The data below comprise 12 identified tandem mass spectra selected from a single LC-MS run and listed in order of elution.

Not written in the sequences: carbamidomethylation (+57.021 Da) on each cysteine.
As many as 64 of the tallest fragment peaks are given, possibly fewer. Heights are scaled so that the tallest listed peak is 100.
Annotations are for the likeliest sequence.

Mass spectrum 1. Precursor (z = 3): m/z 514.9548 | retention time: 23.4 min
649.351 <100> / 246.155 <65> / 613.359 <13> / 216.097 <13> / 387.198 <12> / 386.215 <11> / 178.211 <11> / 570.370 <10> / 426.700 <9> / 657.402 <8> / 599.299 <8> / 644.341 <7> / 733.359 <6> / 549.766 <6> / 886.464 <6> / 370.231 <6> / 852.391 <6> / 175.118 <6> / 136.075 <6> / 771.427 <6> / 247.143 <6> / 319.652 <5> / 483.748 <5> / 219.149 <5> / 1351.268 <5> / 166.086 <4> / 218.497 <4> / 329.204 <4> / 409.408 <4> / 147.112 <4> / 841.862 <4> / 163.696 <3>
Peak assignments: {"175.12": "y1", "246.16": "y2", "733.36": "y7", "644.34": "y12^2+", "370.23": "b6^2+", "649.35": "b12^2+"}
First choice: VRDIVRAPAGFDAR - 90%
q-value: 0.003
Order taken from the database: V1-R2, D3-R6, P8-D12

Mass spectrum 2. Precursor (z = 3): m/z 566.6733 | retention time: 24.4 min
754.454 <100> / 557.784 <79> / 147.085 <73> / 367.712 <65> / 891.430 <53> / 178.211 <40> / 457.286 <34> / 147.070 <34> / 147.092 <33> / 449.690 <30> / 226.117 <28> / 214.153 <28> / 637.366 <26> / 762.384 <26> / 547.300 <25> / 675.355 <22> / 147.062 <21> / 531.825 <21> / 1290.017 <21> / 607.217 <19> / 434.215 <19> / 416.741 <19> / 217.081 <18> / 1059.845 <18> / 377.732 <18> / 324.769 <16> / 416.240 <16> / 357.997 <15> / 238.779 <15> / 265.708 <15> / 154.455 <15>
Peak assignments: {"457.29": "y4", "754.45": "y7", "377.73": "y7^2+", "637.37": "b7", "367.71": "b8^2+", "416.24": "b9^2+", "226.12": "b3-18"}
First choice: ATAPKPAPPLPSLPGRK - 90%
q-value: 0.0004
Order taken from the database: A1-A7, P11-L13, P14-K17
Apparently also in the isolation window: QIESQLMQR, 2+, precursor 566.79. Ions: y3 434.22, y4 547.30, y5 675.36, y7 891.43

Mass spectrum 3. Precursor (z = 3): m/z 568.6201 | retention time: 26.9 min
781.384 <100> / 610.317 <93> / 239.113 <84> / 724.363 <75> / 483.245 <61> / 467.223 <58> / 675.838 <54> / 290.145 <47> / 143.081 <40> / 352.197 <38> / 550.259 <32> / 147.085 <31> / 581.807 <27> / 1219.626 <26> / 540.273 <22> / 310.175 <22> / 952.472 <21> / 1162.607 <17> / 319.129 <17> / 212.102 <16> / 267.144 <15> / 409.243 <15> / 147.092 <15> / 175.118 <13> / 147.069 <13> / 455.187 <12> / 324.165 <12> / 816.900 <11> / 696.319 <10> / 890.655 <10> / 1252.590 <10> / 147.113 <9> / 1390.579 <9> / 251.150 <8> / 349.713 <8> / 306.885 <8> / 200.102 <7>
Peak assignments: {"147.11": "y1", "310.18": "y2", "409.24": "y3", "696.32": "y6", "952.47": "y9", "1162.61": "y11", "581.81": "y11^2+", "1219.63": "y12", "610.32": "y12^2+", "675.84": "y13^2+", "724.36": "y14^2+", "781.38": "y16^2+", "816.90": "y17^2+", "143.08": "b2", "200.10": "b3", "239.11": "b4-18", "212.10": "int(GGP)"}
First choice: AAGGPMGPLGAKDGDVYK - 99%
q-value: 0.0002
Order taken from the database: P8-L9, G10-K12, D13-D15

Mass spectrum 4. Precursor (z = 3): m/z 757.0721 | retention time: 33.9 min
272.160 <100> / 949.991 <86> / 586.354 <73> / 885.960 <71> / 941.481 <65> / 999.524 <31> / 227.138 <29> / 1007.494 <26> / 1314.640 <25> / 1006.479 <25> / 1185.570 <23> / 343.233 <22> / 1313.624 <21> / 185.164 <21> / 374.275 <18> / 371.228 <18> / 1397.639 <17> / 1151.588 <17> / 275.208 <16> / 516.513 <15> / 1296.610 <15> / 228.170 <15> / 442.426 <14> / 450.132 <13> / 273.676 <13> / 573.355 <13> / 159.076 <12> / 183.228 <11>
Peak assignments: {"275.21": "y2", "374.28": "y3", "586.35": "y5", "885.96": "y16^2+", "949.99": "y17^2+", "999.52": "y18^2+", "159.08": "b2", "272.16": "b3", "371.23": "b4", "941.48": "y17-17^2+", "343.23": "a4", "228.17": "int(VK)"}
First choice: TGLVQTVEIAGVDREDPDVKK - 90%
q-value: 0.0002
Order taken from the database: T1-G2, T6-D16, P17-D18

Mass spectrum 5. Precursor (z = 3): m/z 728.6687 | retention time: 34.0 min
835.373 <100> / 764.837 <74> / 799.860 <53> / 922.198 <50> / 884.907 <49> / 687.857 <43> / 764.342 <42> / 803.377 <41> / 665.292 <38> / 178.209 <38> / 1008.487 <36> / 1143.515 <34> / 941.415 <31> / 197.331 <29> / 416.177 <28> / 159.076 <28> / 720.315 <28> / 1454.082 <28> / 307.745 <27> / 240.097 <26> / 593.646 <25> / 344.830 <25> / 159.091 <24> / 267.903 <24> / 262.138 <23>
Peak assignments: {"764.34": "y13^2+", "799.86": "y14^2+", "835.37": "y15^2+", "884.91": "y16^2+", "159.08": "b2", "416.18": "b4", "720.32": "y12-17^2+", "803.38": "y15-64^2+", "764.84": "y13^2+ M+1"}
First choice: SAEQVAAAQADYEKEM(+15.99)AEAR - 90%
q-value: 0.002
Order taken from the database: S1-A2, E3-Q4, A8-R20

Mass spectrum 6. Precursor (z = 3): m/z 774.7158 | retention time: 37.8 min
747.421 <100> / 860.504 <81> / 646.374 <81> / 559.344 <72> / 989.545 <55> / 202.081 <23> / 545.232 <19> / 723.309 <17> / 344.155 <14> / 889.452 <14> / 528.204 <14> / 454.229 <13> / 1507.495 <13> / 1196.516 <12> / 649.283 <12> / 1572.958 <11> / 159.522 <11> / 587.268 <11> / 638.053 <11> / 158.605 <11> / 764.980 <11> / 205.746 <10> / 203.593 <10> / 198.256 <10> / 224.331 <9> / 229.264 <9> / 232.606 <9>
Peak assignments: {"559.34": "y5", "646.37": "y6", "747.42": "y7", "860.50": "y8", "989.55": "y9", "889.45": "y17^2+", "344.16": "b4", "545.23": "b6", "528.20": "b6-17", "202.08": "int(NS)", "587.27": "int(PSSLSD)"}
First choice: AANSNSPSSLSDTTELTSPTTLK - 90%
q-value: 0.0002
Order taken from the database: A1-S4, N5-S6, P7-T14, P19-K23

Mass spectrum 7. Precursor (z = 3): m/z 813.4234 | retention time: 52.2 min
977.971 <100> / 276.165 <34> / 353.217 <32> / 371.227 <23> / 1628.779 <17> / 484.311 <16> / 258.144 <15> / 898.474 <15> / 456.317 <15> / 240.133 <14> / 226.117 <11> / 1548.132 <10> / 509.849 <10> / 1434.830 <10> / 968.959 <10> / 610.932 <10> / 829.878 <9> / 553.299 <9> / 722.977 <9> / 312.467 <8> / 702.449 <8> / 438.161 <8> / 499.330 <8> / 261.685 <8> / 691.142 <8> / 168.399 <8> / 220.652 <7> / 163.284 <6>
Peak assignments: {"276.17": "y2", "898.47": "y8", "1628.78": "y15", "977.97": "y19^2+", "258.14": "b3", "371.23": "b4", "484.31": "b5", "968.96": "y19-18^2+", "240.13": "b3-18", "353.22": "b4-18", "456.32": "a5", "226.12": "int(PGA)"}
First choice: VASLIPGATPVCMATAAHSIVDTR - 90%
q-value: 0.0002
Order taken from the database: V1-S3, P6-T9, P10-A16, A17-D22, T23-R24

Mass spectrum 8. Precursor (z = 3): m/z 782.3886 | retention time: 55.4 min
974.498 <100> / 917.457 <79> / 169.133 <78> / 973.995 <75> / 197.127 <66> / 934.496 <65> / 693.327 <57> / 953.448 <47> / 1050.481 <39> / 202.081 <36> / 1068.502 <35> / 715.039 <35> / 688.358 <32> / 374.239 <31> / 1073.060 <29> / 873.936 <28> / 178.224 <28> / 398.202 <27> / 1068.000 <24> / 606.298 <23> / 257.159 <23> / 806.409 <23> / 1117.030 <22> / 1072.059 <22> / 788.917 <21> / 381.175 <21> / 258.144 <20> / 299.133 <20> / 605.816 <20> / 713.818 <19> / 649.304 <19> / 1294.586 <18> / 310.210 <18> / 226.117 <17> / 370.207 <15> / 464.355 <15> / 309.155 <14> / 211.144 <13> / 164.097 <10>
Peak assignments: {"606.30": "y5", "693.33": "y6", "806.41": "y7", "1050.48": "y9", "1294.59": "y11", "953.45": "y17^2+", "1068.00": "y20^2+", "211.14": "b2", "226.12": "int(PGA)", "257.16": "int(KAG)", "1068.50": "y20^2+ M+1"}
First choice: IPGATPEKAGEMLDELSTGWSR - 90%
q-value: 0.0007
Order taken from the database: I1-P2, G3-T5, P6-E11, M12-L13, D14-E15, T18-R22

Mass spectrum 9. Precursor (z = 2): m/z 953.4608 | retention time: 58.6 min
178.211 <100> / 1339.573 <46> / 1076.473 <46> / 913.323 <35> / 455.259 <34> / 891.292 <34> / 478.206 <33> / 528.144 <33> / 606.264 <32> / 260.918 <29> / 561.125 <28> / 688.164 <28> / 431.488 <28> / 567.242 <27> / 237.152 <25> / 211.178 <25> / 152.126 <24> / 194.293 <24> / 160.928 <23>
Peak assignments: {"478.21": "y4", "606.26": "y5", "1076.47": "y9", "455.26": "b5"}
First choice: AVVNALDFLQNDQGMDR - 90%
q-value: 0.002
Order taken from the database: A1-A5, L6-F8, L9-D12, G14-R17

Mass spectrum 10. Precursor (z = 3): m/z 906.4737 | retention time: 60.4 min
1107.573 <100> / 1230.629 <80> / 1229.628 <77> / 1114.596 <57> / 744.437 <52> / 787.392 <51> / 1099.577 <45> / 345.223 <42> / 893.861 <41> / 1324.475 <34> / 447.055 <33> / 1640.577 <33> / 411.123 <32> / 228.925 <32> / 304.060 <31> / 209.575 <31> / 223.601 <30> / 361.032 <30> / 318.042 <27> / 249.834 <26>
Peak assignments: {"345.22": "y3", "744.44": "y7", "1107.57": "y10", "1230.63": "y23^2+", "787.39": "b7", "1114.60": "b10", "1229.63": "b11"}
First choice: RTVTVDDLTIDPANVAEYAQVTGLR - 90%
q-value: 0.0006
Order taken from the database: R1-T2, V3-D7, L8-I10, P12-V15, A16-Y18, A19-T22, G23-R25

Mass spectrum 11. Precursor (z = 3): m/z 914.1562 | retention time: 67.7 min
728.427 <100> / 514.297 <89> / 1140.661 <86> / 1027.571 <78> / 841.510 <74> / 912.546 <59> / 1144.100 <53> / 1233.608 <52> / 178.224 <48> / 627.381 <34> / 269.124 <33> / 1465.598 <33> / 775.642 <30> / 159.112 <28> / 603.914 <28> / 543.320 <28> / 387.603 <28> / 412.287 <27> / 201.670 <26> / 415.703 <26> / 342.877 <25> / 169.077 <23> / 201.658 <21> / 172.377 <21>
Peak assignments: {"514.30": "y4", "627.38": "y5", "728.43": "y6", "841.51": "y7", "912.55": "y8", "1027.57": "y9", "1140.66": "y10", "1233.61": "b12", "159.11": "a2", "269.12": "int(PNG)"}
First choice: SVGIDAEPHDVLPNGVLDAITLPIER - 90%
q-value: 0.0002
Order taken from the database: S1-L12, P13-V16, P23-R26

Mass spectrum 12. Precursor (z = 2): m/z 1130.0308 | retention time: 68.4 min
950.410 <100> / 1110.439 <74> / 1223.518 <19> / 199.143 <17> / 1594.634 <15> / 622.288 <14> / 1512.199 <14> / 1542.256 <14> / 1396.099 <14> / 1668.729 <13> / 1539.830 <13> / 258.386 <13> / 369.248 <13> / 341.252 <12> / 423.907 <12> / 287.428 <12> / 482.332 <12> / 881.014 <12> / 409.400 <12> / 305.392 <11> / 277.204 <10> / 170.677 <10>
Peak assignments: {"622.29": "y5", "950.41": "y8", "1110.44": "y9", "1223.52": "y10", "199.14": "b2", "369.25": "b4", "482.33": "b5", "341.25": "a4"}
First choice: VVLGLYEDFLCPACGNFER - 90%
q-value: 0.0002
Order taken from the database: L3-G4, Y6-F9, P12-C14, G15-R19

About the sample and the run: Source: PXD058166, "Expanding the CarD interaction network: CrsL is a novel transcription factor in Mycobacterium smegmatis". organism=Mycolicibacterium smegmatis. Anti-FLAG M2 resin immunoprecipitation from lysates, elution with 3x FLAG peptide, tryptic digestion; nanoLC on Acclaim PepMap100 50 cm column coupled to Orbitrap Fusion Lumos, label-free. Conditions of this sample: material: cells; genotype: wild type (untagged); time: stationary phase (24 h); medium: Middlebrook 7H9 with 0.2% glycerol and 0.05% Tween 80; extract: anti-FLAG immunoprecipitation eluate. The peptides result from digestion with trypsin. The peptide ions were fragmented by HCD; the mass spectrometer was Orbitrap Fusion Lumos.